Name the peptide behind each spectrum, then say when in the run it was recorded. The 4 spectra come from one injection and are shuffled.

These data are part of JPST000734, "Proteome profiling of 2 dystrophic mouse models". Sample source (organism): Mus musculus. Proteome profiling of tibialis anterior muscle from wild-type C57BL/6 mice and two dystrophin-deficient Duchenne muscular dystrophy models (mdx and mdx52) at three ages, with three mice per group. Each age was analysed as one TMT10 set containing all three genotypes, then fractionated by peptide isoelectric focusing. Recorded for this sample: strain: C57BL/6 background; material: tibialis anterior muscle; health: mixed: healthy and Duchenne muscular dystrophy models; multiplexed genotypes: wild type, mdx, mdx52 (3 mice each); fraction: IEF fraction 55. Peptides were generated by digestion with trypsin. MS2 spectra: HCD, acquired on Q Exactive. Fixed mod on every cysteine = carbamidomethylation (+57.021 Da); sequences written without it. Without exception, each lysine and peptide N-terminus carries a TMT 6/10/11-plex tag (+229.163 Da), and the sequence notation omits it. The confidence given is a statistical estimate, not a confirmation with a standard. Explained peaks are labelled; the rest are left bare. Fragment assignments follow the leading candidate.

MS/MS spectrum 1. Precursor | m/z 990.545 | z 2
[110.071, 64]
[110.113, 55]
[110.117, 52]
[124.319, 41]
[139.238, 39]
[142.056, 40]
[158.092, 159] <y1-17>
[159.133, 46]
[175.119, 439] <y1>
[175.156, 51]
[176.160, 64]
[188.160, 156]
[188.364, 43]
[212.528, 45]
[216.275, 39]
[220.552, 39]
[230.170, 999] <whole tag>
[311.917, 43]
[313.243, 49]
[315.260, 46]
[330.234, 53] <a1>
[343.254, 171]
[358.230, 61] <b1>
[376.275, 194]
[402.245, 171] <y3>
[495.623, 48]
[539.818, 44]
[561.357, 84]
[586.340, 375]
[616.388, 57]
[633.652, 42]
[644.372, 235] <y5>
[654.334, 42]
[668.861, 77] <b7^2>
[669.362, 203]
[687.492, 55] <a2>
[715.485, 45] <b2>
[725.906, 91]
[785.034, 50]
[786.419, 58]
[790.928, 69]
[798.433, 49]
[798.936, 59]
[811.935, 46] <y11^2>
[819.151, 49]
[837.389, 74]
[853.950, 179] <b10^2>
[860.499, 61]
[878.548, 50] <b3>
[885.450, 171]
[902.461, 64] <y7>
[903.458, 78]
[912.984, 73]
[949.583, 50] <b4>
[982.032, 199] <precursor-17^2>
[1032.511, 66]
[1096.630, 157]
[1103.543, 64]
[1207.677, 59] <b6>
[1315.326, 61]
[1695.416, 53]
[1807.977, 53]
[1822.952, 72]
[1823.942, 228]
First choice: QKYAEEELEQVR - firm
Retention time: 34.4 min

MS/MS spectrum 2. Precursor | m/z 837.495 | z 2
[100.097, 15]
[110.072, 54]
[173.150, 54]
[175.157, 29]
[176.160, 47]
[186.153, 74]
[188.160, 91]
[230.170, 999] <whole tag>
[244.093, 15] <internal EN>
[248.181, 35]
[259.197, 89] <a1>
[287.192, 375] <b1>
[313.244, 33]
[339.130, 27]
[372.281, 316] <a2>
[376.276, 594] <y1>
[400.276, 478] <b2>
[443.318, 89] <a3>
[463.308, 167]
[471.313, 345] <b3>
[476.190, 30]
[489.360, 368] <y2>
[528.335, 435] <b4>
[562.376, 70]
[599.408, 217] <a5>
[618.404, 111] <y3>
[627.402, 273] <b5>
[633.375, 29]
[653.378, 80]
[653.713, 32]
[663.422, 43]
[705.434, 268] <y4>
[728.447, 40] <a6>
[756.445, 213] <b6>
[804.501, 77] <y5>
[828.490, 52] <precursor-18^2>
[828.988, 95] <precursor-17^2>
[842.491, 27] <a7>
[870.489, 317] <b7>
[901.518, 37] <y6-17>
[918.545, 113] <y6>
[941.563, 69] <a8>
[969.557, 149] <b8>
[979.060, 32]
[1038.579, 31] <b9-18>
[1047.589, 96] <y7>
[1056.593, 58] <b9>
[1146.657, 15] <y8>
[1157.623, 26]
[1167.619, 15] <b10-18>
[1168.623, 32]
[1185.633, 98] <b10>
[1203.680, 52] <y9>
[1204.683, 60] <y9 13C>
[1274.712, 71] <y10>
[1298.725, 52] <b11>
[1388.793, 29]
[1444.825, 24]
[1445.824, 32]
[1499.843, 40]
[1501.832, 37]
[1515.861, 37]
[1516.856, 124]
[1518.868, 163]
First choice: GLAGVENVSELK - firm
Retention time: 46.9 min

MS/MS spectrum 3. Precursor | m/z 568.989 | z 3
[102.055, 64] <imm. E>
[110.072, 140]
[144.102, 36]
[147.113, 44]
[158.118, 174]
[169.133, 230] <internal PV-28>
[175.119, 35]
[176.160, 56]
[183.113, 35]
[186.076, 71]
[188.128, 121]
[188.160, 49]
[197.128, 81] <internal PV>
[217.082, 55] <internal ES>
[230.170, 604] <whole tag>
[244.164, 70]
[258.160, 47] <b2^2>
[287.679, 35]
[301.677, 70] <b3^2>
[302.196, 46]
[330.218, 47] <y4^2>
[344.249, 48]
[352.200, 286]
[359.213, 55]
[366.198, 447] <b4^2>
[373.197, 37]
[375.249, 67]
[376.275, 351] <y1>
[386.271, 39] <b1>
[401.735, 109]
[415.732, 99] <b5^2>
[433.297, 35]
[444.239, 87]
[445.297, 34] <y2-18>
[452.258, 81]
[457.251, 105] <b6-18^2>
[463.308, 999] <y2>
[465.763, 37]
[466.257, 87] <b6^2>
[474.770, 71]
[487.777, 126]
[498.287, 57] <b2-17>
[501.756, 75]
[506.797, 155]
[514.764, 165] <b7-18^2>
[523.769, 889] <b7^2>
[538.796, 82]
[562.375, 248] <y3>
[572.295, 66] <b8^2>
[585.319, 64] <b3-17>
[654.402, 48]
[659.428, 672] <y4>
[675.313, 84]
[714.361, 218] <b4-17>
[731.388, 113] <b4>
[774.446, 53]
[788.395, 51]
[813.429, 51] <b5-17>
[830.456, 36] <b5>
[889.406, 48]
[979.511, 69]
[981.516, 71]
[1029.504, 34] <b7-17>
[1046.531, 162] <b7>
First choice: RESEVTDPVSK - firm
Retention time: 24.7 min

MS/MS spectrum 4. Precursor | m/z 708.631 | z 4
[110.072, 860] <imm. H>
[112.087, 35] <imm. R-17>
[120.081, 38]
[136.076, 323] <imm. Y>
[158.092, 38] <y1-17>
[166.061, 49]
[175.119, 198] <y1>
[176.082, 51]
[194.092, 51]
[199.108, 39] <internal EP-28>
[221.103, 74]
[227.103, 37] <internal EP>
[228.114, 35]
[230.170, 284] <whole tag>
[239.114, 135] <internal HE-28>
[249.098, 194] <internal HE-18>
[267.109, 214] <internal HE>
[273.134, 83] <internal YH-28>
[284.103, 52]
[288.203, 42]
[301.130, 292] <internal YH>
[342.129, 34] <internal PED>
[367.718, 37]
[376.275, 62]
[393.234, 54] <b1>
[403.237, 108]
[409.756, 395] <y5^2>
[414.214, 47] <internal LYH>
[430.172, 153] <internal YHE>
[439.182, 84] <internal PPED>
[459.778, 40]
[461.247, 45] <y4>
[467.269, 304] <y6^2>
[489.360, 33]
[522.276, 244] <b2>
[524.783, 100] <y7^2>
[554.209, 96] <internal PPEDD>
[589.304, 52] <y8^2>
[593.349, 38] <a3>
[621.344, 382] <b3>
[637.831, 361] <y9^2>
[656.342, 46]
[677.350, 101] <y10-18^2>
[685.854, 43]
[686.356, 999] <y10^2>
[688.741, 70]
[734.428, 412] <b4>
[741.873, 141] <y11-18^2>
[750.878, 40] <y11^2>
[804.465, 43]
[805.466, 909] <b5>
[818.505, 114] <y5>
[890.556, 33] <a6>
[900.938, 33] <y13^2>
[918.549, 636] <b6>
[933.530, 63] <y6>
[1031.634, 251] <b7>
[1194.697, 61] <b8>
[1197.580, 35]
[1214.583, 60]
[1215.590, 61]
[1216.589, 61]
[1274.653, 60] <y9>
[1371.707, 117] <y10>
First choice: YEVLALLYHEPPEDDKASQR - firm
Retention time: 50.8 min